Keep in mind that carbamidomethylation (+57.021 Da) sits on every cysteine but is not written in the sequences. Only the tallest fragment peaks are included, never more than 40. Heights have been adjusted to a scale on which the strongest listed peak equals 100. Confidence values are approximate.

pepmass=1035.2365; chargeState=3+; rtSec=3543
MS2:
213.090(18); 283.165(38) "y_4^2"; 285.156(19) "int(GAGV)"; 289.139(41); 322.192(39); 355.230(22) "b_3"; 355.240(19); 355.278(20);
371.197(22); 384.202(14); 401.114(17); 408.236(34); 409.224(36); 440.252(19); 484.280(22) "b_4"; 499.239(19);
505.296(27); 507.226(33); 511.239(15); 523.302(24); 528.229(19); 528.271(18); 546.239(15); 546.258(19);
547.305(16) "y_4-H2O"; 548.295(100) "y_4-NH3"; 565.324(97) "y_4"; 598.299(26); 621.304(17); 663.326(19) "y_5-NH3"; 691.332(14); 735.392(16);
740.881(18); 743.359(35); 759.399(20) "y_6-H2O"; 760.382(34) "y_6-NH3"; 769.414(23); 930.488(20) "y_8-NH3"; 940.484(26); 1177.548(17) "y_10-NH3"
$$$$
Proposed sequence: LLQECKKIIVLTGAGVSVSCGIPDFRSR [60%]

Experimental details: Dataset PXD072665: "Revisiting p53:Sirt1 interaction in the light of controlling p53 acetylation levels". The sample comes from Homo sapiens. Experimental condition: material: recombinant Sirt1; treatment: DSBU cross-linking; extract: AspN and trypsin digest. Peptides were produced with trypsin as the protease.